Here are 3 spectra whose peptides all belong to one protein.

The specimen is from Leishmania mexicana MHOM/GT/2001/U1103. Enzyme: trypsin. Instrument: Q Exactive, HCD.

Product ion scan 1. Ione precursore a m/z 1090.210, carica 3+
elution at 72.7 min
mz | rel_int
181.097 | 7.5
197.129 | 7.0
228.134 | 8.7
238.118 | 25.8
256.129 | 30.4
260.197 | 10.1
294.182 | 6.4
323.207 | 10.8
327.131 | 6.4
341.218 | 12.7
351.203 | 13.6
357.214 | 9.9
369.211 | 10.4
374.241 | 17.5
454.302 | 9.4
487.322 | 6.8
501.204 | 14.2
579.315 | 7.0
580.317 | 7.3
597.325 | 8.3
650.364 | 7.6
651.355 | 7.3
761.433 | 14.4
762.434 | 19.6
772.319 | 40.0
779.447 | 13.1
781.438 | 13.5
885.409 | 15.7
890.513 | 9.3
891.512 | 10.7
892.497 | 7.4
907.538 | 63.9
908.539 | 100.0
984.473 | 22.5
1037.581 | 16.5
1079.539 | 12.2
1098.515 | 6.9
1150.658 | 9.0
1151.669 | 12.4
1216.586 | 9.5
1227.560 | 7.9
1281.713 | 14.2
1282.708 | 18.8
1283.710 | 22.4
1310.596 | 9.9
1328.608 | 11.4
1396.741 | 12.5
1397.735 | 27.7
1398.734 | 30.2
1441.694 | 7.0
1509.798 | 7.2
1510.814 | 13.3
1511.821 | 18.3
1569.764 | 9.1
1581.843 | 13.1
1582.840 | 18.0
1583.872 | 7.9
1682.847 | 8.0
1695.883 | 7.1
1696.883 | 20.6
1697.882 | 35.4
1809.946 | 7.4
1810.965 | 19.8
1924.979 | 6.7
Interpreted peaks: 772.319 b7, 984.473 b9, 374.241 y3, 885.409 b8, 501.204 b4, 341.218 internal INI, 1079.539 y10, 1328.608 b12, 260.197 y2, 1310.596 b12-H2O, 357.214 y3-NH3, 1216.586 y11, 1569.764 b14, 1682.847 b15, 1227.560 b11, 1441.694 b13, 1098.515 b10, 487.322 y4, 1924.979 b17
Proposed peptide: NRDDVGDLVNETLQLLEQHGGEDAYINIK
Est. probability: 99%

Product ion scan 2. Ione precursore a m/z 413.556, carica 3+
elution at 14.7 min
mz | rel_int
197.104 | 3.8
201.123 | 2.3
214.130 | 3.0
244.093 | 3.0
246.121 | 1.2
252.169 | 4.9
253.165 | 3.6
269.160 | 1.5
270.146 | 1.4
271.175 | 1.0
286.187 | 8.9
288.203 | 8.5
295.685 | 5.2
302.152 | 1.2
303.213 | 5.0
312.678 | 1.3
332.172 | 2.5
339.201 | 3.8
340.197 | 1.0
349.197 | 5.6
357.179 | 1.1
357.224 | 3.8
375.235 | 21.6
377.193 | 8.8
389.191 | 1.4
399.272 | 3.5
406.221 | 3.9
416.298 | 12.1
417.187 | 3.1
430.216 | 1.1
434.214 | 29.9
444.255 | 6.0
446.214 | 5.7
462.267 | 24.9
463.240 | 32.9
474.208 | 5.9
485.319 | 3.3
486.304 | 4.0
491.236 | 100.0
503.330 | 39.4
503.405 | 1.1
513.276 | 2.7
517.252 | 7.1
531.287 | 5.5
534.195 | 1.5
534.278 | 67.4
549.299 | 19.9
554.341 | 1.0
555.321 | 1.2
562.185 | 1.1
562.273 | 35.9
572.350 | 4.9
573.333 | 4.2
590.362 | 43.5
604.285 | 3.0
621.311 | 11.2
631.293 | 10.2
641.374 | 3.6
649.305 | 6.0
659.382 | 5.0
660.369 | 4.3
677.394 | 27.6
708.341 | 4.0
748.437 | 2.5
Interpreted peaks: 491.236 b5, 534.278 a6, 590.362 y5, 503.330 y4, 562.273 b6, 463.240 a5, 434.214 b4, 677.394 y6, 416.298 y3, 621.311 a7, 631.293 b7-H2O, 286.187 y2-NH3, 377.193 b3, 444.255 internal SSLR, 649.305 b7, 474.208 b5-NH3, 349.197 a3, 295.685 y5++, 659.382 y6-H2O, 303.213 y2, 572.350 y5-H2O, 252.169 y4++, 660.369 y6-NH3, 573.333 y5-NH3, 486.304 y4-NH3, 406.221 a4, 357.224 internal SLR, 197.104 b2-NH3, 339.201 y6++, 399.272 y3-NH3, 485.319 y4-H2O, 417.187 b4-NH3, 214.130 b2, 513.276 y10++, 748.437 y7, 201.123 internal SL, 246.121 b5++
Proposed peptide: RGYGGASSSLRK
Est. probability: 90%

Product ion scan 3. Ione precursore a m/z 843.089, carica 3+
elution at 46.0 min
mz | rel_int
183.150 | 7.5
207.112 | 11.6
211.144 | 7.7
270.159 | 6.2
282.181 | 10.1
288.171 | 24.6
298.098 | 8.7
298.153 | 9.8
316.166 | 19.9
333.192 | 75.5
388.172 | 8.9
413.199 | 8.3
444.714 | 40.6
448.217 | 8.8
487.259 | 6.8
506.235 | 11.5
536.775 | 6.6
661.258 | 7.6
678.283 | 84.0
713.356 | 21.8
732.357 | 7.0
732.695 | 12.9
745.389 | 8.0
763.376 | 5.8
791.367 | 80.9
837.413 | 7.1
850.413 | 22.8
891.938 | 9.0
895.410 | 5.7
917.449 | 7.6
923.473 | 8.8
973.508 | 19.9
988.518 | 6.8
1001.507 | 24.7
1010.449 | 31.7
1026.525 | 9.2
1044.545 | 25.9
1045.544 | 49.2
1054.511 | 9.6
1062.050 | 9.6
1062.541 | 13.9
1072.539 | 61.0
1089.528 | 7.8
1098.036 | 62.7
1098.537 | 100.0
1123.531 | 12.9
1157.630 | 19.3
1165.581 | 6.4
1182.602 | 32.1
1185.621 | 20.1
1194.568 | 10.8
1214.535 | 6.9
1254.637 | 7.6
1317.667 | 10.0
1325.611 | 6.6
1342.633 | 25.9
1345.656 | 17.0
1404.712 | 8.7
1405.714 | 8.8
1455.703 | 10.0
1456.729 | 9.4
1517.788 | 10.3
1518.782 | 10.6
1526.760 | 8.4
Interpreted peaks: 1098.537 b20++ iso1, 678.283 b6, 791.367 b7, 333.192 y2, 1098.036 b20++, 1072.539 b10, 1045.544 y9, 444.714 b8++, 1182.602 y10, 1044.545 a10, 1342.633 y11, 1001.507 b9, 1185.621 b11, 316.166 y2-NH3, 973.508 a9, 1157.630 a11, 1345.656 b12, 207.112 a2, 506.235 b4, 282.181 internal PIA, 1317.667 a12, 1455.703 y12, 891.938 b16++, 448.217 y3, 298.098 internal C(+57.02)H, 1526.760 y13, 413.199 internal PTVD, 745.389 y6, 1089.528 b20-NH3++, 211.144 internal LP, 661.258 b6-NH3, 183.150 internal LP-CO, 837.413 precursor-NH3+++, 988.518 y8, 1325.611 y11-NH3, 536.775 b10++, 1165.581 y10-NH3, 763.376 a7
Proposed peptide: AYDRGDLPIAIC(+57.02)HGSRPTVDWK
Est. probability: 99%

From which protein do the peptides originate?
Uncharacterized protein (LMXM_25_2200, E9AXV4).

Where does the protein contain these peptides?
RGYGGASSSLRK (75-86), AYDRGDLPIAICHGSRPTVDWK (126-147), NRDDVGDLVNETLQLLEQHGGEDAYINIK (269-297).

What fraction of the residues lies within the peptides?
Sequence coverage is 20% (63 of 310 residues).